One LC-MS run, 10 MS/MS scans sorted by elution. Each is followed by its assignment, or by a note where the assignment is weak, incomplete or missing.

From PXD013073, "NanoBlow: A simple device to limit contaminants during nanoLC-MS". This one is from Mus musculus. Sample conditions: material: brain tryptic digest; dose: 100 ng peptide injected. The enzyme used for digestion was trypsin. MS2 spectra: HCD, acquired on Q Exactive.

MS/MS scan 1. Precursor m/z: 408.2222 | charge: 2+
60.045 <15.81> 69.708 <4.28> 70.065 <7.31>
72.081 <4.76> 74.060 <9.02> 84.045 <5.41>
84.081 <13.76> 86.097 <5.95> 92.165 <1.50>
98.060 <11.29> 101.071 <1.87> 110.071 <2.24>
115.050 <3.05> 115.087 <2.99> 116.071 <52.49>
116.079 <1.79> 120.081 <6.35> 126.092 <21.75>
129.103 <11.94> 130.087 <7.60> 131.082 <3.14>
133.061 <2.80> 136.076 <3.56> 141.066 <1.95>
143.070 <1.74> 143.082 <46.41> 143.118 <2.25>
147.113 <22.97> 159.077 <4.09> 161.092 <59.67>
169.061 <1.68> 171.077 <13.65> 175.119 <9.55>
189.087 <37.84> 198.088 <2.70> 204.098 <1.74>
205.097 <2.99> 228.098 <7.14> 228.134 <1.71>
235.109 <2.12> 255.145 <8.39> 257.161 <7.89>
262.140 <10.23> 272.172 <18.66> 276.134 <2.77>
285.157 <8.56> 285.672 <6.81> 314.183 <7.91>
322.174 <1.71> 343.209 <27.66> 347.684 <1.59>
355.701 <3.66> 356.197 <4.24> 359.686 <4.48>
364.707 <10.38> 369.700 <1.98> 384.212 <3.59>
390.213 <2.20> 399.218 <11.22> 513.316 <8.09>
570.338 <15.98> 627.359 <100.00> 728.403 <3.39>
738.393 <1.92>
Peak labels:
- y1 +R, 175.119
- y2 +P, 272.172
- y3 +A, 343.209
- y5 +LG, 513.316
- y5^2+, 257.161
- y6 +G, 570.338
- y6^2+, 285.672
- b2 +AS, 159.077
- y2-NH3, 255.145
- b2-H2O, 141.066
- b3-H2O, 228.098
- a2, 131.082
- precursor-H2O^2+, 399.218
- int. GLG, 228.134
- imm(S), 60.045
- imm(P), 70.065
- imm(L/I), 86.097
Best match: ASSGLGAPR
Confidence: 0.85
Share of listed intensity explained: 23%
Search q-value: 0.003
Organism: Mus musculus
Measured neutral mass: 814.430 Da

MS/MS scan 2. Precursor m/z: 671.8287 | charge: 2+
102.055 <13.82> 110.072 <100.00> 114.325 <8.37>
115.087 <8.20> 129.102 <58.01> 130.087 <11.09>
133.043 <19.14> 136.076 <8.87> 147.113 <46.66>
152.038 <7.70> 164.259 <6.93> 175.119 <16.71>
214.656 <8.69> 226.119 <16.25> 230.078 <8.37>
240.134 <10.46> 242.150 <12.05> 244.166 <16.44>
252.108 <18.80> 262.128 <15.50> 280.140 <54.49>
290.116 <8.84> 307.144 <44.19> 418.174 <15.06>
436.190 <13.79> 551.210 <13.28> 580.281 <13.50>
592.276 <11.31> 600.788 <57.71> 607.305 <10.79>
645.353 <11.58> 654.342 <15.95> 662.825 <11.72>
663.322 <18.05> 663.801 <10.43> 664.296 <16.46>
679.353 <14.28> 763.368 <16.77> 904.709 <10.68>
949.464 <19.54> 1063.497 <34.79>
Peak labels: nothing assigned
Best match: unassigned
Measured neutral mass: 1341.643 Da

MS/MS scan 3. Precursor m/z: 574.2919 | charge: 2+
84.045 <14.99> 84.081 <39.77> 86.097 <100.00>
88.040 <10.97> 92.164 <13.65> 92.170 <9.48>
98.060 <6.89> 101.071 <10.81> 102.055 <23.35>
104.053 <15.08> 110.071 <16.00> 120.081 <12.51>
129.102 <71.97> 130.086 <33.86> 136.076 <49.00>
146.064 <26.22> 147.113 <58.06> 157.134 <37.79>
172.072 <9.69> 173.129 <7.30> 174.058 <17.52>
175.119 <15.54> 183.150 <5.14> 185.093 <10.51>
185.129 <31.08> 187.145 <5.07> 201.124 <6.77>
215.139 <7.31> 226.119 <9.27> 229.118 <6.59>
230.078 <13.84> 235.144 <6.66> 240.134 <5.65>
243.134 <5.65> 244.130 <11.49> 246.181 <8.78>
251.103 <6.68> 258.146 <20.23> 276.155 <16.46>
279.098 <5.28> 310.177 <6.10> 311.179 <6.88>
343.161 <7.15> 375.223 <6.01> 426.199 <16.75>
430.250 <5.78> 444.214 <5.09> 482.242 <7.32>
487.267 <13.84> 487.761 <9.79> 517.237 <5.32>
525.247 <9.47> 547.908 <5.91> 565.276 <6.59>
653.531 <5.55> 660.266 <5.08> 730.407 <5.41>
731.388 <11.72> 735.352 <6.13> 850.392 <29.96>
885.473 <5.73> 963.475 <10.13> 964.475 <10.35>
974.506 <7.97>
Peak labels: nothing assigned
Best match: no reliable match
Measured neutral mass: 1146.569 Da

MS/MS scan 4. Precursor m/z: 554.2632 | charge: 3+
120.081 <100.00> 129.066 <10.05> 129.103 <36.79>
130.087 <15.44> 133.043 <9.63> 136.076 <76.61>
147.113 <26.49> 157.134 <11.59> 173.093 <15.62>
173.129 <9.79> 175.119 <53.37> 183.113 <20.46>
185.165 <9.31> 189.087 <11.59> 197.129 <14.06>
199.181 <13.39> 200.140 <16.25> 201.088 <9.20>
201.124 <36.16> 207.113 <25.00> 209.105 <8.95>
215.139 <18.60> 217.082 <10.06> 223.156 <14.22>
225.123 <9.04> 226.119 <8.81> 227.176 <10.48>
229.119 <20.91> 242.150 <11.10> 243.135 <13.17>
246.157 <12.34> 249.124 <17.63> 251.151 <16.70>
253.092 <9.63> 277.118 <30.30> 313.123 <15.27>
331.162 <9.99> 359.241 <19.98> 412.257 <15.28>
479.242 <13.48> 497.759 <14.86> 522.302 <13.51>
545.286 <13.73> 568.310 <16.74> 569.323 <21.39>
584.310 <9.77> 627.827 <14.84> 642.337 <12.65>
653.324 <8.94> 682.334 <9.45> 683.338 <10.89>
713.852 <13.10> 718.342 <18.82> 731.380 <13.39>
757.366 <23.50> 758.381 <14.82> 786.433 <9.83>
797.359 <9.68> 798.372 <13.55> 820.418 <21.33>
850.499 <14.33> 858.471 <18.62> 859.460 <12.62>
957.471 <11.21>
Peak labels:
- y1 +R, 175.119
- y8, 820.418
- y9 +H, 957.471
- y9^2+, 479.242
- y11^2+ +PI, 584.310
- y12^2+ +S, 627.827
- y14^2+ +GD, 713.852
- y15^2+ +S, 757.366
- a2, 207.113
- imm(F), 120.081
Best match: FSGDSPIHGSASTLER
Confidence: 0.70
Measured neutral mass: 1659.768 Da
Looks chimeric with: KPVDQYEDC[Carbamidomethyl]YLAR, 3+, precursor 552.93. Ions: y2 246.157, y3 359.241, y4 522.302, b5 568.310, y5 682.334, y6 797.359

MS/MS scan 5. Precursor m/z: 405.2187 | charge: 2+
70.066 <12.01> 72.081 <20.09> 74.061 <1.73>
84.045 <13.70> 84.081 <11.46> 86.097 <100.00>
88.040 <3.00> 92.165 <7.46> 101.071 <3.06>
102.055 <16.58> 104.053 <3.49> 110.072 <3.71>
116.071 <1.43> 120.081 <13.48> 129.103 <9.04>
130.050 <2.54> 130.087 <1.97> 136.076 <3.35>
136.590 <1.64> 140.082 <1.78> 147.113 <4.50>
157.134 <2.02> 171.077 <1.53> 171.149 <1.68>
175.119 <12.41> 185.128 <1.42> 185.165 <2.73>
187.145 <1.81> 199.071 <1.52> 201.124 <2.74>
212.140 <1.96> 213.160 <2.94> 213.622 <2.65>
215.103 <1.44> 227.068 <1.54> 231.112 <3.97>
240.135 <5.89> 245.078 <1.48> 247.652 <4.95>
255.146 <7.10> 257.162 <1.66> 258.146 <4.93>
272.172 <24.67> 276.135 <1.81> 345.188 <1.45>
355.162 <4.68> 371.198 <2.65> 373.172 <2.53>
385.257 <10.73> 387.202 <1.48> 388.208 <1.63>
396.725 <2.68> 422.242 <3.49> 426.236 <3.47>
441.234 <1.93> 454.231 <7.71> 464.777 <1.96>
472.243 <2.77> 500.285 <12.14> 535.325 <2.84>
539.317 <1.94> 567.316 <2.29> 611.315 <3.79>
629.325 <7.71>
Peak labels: nothing assigned
Best match: not identified
Measured neutral mass: 808.423 Da
Seems to contain ions of: EKDVLEDIPR, 3+, precursor 405.22. Ions: y1 175.119, b2 258.146, y2 272.172, b3 373.172, y3 385.257, b4 472.243, y4 500.285, y5 629.325

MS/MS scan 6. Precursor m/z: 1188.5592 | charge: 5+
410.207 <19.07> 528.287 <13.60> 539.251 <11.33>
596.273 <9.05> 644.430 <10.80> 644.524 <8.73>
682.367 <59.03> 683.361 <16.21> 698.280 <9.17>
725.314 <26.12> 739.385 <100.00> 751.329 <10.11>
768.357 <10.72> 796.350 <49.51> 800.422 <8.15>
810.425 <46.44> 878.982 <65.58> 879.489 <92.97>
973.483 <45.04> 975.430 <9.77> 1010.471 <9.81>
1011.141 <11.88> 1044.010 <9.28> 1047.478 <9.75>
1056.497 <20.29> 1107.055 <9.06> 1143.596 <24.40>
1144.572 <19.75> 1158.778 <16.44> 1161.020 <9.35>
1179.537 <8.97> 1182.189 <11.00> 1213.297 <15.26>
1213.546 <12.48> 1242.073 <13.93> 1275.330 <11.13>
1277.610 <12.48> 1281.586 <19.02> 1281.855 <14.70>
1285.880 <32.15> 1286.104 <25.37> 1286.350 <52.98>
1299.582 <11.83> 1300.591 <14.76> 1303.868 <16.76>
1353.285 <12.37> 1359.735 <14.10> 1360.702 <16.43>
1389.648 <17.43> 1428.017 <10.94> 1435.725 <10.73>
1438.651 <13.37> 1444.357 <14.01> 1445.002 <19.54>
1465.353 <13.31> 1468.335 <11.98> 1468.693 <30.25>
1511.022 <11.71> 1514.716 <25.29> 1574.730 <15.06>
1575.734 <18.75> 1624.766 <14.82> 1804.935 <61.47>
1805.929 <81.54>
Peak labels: nothing assigned
Best match: unidentified
Measured neutral mass: 5937.760 Da

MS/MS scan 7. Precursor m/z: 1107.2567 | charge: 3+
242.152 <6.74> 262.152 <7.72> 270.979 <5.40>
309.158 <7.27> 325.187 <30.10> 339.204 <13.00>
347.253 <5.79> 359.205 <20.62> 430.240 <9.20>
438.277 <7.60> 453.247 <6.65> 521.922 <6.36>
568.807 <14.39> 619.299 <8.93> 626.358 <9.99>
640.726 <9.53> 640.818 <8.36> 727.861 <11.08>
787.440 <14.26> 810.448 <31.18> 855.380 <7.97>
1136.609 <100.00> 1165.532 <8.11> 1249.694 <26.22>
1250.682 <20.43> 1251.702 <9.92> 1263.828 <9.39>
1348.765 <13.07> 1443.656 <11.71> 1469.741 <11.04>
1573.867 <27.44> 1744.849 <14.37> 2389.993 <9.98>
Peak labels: nothing assigned
Best match: no peptide assigned
Measured neutral mass: 3318.748 Da

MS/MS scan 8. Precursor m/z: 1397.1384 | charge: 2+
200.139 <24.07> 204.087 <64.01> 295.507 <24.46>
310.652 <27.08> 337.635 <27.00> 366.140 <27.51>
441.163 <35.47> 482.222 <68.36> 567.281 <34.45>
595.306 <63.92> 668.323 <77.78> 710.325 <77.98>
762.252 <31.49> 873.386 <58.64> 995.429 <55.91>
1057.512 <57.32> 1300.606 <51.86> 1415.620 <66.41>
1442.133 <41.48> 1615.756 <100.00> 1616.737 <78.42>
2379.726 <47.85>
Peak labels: nothing assigned
Best match: no confident match
Measured neutral mass: 2792.262 Da

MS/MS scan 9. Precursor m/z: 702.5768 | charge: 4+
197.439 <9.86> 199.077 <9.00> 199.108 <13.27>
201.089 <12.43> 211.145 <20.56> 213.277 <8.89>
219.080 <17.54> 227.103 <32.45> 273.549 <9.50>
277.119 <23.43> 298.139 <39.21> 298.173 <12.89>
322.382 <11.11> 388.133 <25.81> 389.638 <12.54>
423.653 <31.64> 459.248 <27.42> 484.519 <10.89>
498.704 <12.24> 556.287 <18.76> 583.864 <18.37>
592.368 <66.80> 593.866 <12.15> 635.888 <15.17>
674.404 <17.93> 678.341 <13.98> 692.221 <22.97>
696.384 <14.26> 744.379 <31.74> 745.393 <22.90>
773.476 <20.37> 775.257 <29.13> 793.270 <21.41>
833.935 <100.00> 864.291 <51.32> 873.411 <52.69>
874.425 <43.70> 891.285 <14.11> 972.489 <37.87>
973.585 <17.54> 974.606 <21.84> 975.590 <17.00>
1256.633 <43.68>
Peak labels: nothing assigned
Best match: unknown
Measured neutral mass: 2806.278 Da

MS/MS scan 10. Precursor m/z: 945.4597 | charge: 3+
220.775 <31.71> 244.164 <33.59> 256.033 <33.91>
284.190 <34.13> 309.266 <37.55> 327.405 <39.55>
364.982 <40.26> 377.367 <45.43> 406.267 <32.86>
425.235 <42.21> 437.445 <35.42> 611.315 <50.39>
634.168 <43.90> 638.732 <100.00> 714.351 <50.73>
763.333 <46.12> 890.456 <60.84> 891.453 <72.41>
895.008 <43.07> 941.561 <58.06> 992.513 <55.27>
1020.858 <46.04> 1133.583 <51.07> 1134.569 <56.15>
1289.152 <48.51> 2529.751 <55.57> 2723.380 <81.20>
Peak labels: nothing assigned
Best match: not identified
Measured neutral mass: 2833.357 Da